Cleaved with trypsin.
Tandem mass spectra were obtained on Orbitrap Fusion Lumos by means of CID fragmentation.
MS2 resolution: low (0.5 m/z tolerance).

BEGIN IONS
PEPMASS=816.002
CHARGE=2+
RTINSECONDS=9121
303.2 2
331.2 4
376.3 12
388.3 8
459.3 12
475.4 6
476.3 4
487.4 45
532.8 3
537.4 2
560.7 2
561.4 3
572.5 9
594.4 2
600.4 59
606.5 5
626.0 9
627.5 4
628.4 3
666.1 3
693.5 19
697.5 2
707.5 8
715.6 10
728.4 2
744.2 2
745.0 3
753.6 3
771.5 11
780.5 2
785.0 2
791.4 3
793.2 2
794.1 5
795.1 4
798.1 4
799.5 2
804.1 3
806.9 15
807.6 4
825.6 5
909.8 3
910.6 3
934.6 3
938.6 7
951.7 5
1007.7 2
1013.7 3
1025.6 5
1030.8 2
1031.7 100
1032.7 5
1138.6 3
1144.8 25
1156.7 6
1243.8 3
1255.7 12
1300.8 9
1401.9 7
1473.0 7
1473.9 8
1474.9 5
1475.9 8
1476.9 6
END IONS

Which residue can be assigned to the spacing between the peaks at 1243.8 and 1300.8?
The interval measures 57.0 and matches glycine (G), residue mass 57.0.

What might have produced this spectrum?
[TMT6plex]-TGVLPQLSMVK[TMT6plex]
How sure: 99%

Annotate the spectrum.
1031.7: y7; 600.4: b4; 487.4: b3; 1144.8: y8; 693.5: y4; 806.9: parent-H2O²⁺; 1255.7: b10; 376.3: y1; 459.3: a3; 572.5: a4; 1300.8: y10; 388.3: b2; 938.6: b7; 1156.7: b9; 475.4: y2; 1032.7: y7+i; 606.5: y3; 1025.6: b8; 825.6: b6; 331.2: b1; 1138.6: b9-H2O; 1243.8: y9; 934.6: y6; 1013.7: y7-H2O; 1007.7: b8-H2O; 697.5: b5; 303.2: a1

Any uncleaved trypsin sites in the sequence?
No, none.

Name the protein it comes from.
DNA replication licensing factor MCM2 (MCM2, P49736), residues 316 to 326.

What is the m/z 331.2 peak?
The annotation at m/z 331.2 is b1, which stands for the first residue (T), charge 1+.

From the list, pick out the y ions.
y1, y2, y3, y4, y6, y7, y8, y9 and y10.